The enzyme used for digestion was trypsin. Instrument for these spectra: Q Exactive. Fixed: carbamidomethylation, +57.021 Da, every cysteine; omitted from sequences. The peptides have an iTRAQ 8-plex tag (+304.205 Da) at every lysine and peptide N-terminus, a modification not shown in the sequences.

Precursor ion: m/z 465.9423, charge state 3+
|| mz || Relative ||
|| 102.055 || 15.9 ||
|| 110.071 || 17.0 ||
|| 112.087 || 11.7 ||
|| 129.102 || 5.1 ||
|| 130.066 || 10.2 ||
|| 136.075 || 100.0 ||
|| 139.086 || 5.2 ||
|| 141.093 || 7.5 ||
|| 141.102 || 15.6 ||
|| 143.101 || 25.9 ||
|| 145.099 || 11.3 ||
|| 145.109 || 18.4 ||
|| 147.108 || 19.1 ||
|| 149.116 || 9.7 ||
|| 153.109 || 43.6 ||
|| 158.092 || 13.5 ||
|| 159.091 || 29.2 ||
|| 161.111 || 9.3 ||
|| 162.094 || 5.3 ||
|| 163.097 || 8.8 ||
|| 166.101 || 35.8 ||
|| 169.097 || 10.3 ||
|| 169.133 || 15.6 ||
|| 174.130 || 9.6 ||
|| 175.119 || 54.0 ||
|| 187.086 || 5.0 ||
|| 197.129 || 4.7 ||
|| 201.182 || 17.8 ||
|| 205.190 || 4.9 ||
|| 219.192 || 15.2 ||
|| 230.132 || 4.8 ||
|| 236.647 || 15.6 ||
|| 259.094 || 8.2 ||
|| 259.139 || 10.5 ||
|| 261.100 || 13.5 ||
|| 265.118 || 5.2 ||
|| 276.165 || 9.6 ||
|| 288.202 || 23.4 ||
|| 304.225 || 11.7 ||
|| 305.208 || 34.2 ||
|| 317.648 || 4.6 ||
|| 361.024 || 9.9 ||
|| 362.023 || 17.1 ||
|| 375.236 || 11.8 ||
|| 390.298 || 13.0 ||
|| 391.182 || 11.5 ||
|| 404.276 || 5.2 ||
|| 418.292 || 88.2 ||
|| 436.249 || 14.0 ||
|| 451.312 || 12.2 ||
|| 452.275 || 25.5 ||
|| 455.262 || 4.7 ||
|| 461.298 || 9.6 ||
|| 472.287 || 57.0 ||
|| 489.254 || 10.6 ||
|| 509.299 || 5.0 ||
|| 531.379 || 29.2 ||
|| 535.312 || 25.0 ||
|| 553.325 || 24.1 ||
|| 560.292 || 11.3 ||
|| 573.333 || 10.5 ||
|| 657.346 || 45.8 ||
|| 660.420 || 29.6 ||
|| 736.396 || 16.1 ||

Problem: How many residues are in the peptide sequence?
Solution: The peptide is 9 residues long.

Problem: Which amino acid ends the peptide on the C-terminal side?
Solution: Arginine, symbol R.

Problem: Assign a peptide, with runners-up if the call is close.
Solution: LLEYTPVTR [99%]

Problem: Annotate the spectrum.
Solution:
imm. E	102.055
imm. R-NH3	112.087
imm. Y	136.075
y1-NH3	158.092
y1	175.119
y4²⁺	236.647
y2-NH3	259.139
y2	276.165
y3	375.236
a1	390.298
b1	418.292
y4-NH3	455.262
y4	472.287
b2	531.379
y5	573.333
b3	660.420
y6	736.396